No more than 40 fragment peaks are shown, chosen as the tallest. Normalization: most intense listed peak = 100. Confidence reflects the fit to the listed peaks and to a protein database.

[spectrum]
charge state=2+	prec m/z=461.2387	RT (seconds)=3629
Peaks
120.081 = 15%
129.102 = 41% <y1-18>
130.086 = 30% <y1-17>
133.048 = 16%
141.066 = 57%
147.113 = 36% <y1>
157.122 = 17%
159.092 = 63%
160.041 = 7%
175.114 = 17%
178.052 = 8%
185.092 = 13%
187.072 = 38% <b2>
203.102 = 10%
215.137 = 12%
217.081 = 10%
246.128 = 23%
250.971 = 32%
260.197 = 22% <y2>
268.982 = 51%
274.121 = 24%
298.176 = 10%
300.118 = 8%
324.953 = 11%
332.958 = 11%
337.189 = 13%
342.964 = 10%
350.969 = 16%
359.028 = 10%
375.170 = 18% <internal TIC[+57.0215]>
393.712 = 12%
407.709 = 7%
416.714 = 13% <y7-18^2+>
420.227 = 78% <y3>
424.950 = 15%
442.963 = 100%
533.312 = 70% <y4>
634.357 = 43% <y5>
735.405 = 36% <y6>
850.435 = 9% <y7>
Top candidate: ADTTIC[+57.0215]LK - firm, 99%
Modified residues: carbamidomethylation on C6
Molecular formula: C38H68N10O14S
Precursor error: -0.9 ppm
Intensity explained: 42%
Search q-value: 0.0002
Protein: Receptor-type tyrosine-protein phosphatase C (PTPRC, P08575)
Protein's organism: Homo sapiens

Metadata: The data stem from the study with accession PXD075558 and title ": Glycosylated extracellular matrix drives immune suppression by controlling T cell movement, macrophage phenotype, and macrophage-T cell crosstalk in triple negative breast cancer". Organism: Homo sapiens. The proteins had been digested by trypsin. Spectrometer: Q Exactive.